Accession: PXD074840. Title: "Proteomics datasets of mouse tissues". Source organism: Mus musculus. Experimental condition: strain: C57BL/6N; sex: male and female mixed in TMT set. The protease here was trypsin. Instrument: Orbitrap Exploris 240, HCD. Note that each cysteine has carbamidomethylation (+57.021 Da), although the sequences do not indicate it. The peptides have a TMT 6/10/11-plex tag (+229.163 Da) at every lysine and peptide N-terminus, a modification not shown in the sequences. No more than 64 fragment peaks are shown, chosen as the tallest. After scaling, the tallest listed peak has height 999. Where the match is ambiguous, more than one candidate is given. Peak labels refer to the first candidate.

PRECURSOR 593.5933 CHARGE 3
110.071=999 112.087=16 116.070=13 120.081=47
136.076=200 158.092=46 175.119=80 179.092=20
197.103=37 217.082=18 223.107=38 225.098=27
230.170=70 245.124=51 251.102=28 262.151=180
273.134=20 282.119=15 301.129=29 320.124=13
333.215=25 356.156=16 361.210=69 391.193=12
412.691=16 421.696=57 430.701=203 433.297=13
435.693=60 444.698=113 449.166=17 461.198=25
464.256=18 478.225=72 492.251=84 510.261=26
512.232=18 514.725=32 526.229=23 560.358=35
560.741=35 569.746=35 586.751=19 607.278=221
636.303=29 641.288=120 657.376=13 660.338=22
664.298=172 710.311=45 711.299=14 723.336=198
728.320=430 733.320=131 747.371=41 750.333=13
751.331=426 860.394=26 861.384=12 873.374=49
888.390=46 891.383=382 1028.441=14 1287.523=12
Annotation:
ion	m/z
imm(H)	110.071
imm(R-NH3)	112.087
imm(Y)	136.076
y1-NH3+	158.092
y1+	175.119
internal SH-CO	197.103
internal SE	217.082
internal YS-CO	223.107
internal SH	225.098
cleaved tag	230.170
y2-NH3+	245.124
internal YS	251.102
y2+	262.151
internal HY-CO	273.134
internal GSH	282.119
internal HY	301.129
a1+	333.215
b1+	361.210
y3+	391.193
b6-H2O++	435.693
b6++	444.698
y4-NH3+	461.198
a2+	464.256
y4+	478.225
b2+	492.251
y8++	514.725
b7++	526.229
b8-H2O++	560.741
b8++	569.746
y10++	586.751
b3+	607.278
a4+	636.303
y5+	641.288
b4+	664.298
y6-H2O+	710.311
y6-NH3+	711.299
a5+	723.336
y6+	728.320
b5-H2O+	733.320
b5+	751.331
a6+	860.394
y7-H2O+	873.374
b6+	888.390
y7+	891.383
y8+	1028.441
y11+	1287.523
Possible peptides:
1. MMN[Deamidated]GSHYSYSESR (prob. 99%)
Modifications: deamidation on N3; Theoretical neutral mass: 1777.7603 Da; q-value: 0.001; Species: Mus musculus